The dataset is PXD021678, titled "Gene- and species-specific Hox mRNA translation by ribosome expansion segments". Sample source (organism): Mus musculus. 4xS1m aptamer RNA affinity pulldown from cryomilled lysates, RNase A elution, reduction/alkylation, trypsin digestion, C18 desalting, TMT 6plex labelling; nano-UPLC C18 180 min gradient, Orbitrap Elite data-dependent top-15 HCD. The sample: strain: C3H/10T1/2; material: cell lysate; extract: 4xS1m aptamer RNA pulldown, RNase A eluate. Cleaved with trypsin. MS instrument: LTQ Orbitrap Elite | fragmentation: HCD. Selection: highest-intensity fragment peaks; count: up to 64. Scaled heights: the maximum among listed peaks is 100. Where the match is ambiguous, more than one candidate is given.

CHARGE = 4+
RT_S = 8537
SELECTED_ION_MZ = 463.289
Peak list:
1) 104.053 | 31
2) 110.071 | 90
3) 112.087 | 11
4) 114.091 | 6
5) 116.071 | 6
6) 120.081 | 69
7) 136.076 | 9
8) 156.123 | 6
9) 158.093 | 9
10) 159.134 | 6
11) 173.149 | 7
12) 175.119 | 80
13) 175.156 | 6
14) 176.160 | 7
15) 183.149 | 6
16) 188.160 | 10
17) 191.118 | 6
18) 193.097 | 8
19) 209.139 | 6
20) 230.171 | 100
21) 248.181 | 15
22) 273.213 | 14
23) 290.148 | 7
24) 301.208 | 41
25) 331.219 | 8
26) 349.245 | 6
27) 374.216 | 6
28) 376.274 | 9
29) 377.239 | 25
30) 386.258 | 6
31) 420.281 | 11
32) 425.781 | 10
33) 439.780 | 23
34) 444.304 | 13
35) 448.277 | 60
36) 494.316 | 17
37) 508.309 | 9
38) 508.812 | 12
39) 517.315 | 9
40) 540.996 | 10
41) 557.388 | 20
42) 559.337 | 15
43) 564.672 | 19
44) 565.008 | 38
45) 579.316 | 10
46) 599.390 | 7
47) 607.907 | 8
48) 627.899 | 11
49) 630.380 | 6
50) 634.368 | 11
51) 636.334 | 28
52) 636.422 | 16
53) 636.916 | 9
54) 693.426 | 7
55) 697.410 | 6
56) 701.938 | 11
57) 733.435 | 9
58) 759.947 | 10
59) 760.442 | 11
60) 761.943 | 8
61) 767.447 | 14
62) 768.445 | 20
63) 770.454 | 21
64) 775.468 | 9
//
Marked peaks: 175.119 -> y1 +R, 290.148 -> y2 +D, 607.907 -> y6++, 636.422 -> y7++ +G, 701.938 -> y8++ +M, 775.468 -> y9++ +F, 517.315 -> y9+++, 301.208 -> b1 +(tmt)-A, 448.277 -> b2 +F, 579.316 -> b3 +M, 636.334 -> b4 +G, 559.337 -> b9+++, 158.093 -> y1-NH3, 630.380 -> y3-NH3, 494.316 -> y4-NH3++, 599.390 -> y6-NH3++, 627.899 -> y7-NH3++, 693.426 -> y8-NH3++, 273.213 -> a1, 420.281 -> a2, 104.053 -> imm(M), 112.087 -> imm(R-NH3), 120.081 -> imm(F), 230.171 -> tag ion
First choice: (tmt)-AFMGPLK(tmt)K(tmt)DR
How sure: almost certain
Next best: n/a
Monoisotopic mass: 1849.1216 Da
Matched intensity: 53%
Bonds covered: 6 of 9
From protein: Large ribosomal subunit protein uL3 (Rpl3, P27659)
Taxon: Mus musculus